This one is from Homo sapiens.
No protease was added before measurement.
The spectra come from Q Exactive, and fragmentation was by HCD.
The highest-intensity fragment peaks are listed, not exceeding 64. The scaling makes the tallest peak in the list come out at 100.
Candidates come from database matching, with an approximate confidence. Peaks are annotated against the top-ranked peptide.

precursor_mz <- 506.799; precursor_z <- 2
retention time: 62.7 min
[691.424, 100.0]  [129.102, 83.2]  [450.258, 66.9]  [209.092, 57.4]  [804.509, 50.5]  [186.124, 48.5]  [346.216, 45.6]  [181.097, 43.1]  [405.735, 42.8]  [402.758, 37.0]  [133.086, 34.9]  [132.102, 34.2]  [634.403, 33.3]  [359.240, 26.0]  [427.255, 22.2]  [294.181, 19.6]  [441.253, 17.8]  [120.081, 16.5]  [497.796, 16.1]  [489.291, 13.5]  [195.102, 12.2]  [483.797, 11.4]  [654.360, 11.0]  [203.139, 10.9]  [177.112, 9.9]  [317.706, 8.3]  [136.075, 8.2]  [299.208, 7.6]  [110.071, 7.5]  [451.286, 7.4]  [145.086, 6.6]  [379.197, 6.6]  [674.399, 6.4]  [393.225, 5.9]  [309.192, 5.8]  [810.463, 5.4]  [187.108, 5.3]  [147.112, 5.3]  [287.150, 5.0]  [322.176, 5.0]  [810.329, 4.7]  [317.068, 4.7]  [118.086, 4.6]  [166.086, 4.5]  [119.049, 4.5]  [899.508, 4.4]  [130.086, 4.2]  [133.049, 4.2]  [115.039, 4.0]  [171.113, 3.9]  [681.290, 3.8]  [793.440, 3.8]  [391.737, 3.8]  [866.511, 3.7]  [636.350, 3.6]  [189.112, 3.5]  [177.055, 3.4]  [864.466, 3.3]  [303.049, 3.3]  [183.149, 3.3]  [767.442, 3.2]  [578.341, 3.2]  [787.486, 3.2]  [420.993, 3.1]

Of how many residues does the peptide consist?
A total of 9 residues.

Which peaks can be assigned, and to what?
mz,ion
120.081,immonium F
132.102,y1
171.113,internal LG
181.097,a2
186.124,internal GK
203.139,y2
209.092,b2
294.181,a3
299.208,internal LGK
309.192,y5-NH3++
317.706,y5++
322.176,b3
346.216,y6++
359.240,y3
379.197,b4
402.758,y7++
405.735,b7++
441.253,b8++
451.286,y8++
489.291,internal GKFR
497.796,parent-H2O++
634.403,y5
636.350,b6-H2O
654.360,b6
674.399,y6-NH3
691.424,y6
787.486,y7-NH3
793.440,b7-NH3
804.509,y7
810.463,b7
864.466,b8-NH3

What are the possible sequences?
[Gln->pyro-Glu]-QPLGKFRAL
Confidence in the match: 0.99